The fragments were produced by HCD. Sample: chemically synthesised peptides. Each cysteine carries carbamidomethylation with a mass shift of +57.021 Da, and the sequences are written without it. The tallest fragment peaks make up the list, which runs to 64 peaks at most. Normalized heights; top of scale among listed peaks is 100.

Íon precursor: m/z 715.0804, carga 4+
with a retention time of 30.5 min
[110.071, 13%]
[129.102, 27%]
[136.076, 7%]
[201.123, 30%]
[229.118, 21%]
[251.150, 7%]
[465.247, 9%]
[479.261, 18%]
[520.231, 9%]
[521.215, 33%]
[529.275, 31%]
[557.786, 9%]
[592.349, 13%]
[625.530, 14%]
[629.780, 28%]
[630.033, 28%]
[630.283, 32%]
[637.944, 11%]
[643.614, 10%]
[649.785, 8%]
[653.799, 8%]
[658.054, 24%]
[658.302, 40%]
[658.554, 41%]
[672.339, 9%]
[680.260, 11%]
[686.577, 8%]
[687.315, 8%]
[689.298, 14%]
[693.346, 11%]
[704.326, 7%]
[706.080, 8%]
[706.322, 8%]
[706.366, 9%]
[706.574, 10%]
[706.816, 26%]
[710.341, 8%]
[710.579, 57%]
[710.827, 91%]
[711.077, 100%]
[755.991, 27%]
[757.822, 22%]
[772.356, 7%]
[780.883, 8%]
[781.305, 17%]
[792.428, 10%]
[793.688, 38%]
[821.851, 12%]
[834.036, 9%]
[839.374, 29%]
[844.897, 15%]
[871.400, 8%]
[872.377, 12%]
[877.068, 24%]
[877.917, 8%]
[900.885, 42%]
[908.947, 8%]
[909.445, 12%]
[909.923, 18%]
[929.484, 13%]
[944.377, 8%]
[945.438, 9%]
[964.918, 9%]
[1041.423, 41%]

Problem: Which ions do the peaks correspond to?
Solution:
y5: 520.231
y6 +C: 680.260
y7 +T: 781.305
y8 +Y: 944.377
y9 +P: 1041.423
y9++: 521.215
y11++ +EK: 649.785
y13++ +SE: 757.822
y14++ +Q: 821.851
y15++ +T: 872.377
y16++ +G: 900.885
y17++ +Q: 964.918
y17+++: 643.614
y18+++ +H: 689.298
y20+++ +AE: 755.991
y21+++ +L: 793.688
y22+++ +H: 839.374
y22++++: 629.780
y23+++ +L: 877.068
y23++++: 658.054
b2 +DI: 229.118
b4 +LH: 479.261
b5 +L: 592.349
b7 +AE: 792.428
b8 +H: 929.484
b8++: 465.247
b9++ +Q: 529.275
b10++ +G: 557.786
b12++ +TQ: 672.339
b15++ +SEE: 844.897
b16++ +K: 908.947
a2: 201.123
precursor-H2O++++: 710.579
precursor-NH3++++: 710.827
internal-LH: 251.150
imm H: 110.071
imm Y: 136.076
y22++++ isotope: 630.033
y22++++ 2nd isotope: 630.283
y23++++ isotope: 658.302
y23++++ 2nd isotope: 658.554
precursor-NH3++++ isotope: 711.077
b16++ isotope: 909.445

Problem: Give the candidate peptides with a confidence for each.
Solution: DILHLAEHQGTQSEEKPYTCGACGR (almost certain)